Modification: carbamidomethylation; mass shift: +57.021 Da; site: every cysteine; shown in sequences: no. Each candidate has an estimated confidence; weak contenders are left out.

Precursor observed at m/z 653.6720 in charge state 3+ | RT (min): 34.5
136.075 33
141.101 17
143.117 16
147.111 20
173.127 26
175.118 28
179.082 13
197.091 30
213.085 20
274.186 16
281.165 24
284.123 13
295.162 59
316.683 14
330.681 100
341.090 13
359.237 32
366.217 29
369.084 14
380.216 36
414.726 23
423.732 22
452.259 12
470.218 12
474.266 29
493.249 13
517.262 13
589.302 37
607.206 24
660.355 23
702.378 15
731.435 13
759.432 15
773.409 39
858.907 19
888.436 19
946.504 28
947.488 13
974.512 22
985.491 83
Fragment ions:
* 175.118 = y1+
* 359.237 = y3+
* 474.266 = y4+
* 702.378 = y6+
* 773.409 = y7+
* 888.436 = y8+
* 985.491 = y9+
* 493.249 = y9++
* 452.259 = b4+
* 295.162 = b5++
* 660.355 = b6+
* 330.681 = b6++
* 759.432 = b7+
* 380.216 = b7++
* 423.732 = b8++
* 974.512 = b9+
* 414.726 = b8-H2O++
* 213.085 = PD internal
* 284.123 = PDA internal
Possible sequences:
1) RPPTHAVSQPDAIDDAIR | near certain
PTMs: none | Backbone bonds with an ion: 12 of 17 | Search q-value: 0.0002 | From protein: Squalene--hopene cyclase (shc, A0A0K2G895) | Position in protein: 55-72 | Organism: Nitrospira moscoviensis | Precursor neutral mass: 1957.994 Da

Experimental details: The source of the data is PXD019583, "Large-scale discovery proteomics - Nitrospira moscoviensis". Taxonomy: Nitrospira moscoviensis. The proteins underwent trypsin digestion. MS/MS acquired on Q Exactive.